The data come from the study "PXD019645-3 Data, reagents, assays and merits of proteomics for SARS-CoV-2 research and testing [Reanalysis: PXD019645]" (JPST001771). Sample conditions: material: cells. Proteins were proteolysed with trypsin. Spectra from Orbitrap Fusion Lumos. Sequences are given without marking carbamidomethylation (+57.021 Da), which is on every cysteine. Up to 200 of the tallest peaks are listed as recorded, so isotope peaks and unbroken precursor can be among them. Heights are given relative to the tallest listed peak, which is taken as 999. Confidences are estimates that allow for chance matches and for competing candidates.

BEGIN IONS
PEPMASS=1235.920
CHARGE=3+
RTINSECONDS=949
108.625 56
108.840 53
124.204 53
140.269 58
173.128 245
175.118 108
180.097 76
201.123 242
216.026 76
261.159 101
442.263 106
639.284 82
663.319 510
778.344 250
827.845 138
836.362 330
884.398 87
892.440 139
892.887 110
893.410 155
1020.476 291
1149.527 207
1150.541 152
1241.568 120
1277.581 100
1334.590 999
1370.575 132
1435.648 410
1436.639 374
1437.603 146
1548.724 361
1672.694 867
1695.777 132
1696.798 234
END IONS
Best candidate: TVIQIHMCEEEEGDLLLFLTGQEEIDEACKR
Confidence in the match: secure
Mods: only the fixed ones; Molecular formula: C157H253N41O56S3; Explained intensity: 71%; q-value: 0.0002; Neutral mass: 3704.738 Da
Fragment matches: y11 at 1334.59, y5 at 663.32, y12 at 1435.65, y13 at 1548.72, b14++ at 836.36, y8 at 1020.48, y6 at 778.34, a2 at 173.13, b2 at 201.12, y28++ at 1696.80, y9 at 1149.53, b14-NH3++ at 827.85, b11 at 1370.58, y14 at 1695.78, b10 at 1241.57, b15++ at 892.89, y1 at 175.12, b4 at 442.26, int. LF at 261.16, y10 at 1277.58, b15-NH3++ at 884.40, y10++ at 639.28